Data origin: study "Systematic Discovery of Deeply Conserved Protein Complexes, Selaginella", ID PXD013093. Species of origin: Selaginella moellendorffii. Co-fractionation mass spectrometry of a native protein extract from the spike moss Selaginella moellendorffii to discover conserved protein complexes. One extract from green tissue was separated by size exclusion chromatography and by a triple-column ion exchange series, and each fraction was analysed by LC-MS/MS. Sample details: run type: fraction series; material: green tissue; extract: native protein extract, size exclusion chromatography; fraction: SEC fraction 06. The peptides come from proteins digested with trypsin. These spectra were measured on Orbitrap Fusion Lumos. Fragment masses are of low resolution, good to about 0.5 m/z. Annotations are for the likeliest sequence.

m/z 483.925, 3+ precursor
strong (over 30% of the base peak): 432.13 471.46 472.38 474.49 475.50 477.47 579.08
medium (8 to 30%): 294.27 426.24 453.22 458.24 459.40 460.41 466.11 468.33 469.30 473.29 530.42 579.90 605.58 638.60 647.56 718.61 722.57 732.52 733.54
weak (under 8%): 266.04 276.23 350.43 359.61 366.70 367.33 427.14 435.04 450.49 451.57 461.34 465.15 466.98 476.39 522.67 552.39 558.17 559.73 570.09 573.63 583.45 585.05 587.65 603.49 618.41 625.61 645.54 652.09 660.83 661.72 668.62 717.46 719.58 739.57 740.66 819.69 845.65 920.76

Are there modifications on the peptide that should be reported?
No reportable modification.

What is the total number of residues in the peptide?
Residue count: 13.

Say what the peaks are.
{"y11^3": 432.13, "y10^2": 579.08, "y11^2": 647.56, "y6": 732.52, "b6": 605.58, "y3": 459.40, "b7": 718.61, "b12^3 or y11-H2O^3": 426.24, "y4": 530.42, "b3 or y2-H2O": 294.27, "y6 M+1": 733.54, "b12^2 or y11-H2O^2": 638.60, "y5": 645.54, "b7 M+1": 719.58, "b9": 920.76, "y7": 845.65}

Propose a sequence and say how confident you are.
GVHPTIISDAFHR
Posterior probability: 0.99
Other contenders: nothing close

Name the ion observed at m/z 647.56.
The peak at m/z 647.56 belongs to y11^2, i.e. the last 11 residues (HPTIISDAFHR), charge 2+.

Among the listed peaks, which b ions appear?
b6, b7 and b9.

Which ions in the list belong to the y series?
y3, y4, y5, y6, y7, y10 and y11.